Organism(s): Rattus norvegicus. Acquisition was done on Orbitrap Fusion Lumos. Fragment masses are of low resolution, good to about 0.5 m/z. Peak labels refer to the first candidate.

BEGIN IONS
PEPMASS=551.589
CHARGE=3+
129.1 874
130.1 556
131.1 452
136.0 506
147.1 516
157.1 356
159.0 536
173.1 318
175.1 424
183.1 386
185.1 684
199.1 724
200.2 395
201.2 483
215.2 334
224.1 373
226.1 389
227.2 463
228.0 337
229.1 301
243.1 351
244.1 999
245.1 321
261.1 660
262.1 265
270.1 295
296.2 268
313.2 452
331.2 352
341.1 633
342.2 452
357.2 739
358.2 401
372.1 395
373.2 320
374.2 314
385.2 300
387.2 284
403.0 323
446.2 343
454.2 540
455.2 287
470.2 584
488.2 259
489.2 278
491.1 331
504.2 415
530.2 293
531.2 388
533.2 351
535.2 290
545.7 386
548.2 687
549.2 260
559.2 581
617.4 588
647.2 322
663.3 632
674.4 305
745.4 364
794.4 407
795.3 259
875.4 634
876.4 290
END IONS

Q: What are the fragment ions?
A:
- y(1)-H2O+, 129.1
- y(1)+, 147.1
- a(2)+, 201.2
- y(2)-H2O+, 243.1
- y(2)+, 261.1
- b(3)+, 357.2
- b(4)+, 470.2
- y(4)+, 491.1
- y(5)-H2O+, 530.2
- prec-H2O+++, 545.7
- y(5)+, 548.2
- y(5)+ iso1, 549.2
- b(5)+, 617.4
- y(6)+, 663.3
- y(7)+, 794.4
- y(7)+ iso1, 795.3

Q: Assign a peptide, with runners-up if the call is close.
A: {"IDQLM(+15.99)IEMDGTENK": "95%"}

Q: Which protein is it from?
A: Alpha-enolase (Eno1, P04764), residues 90 to 103.

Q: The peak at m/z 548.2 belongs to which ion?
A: The ion at m/z 548.2 is y(5)+, corresponding to the last 5 residues (GTENK), charge 1+.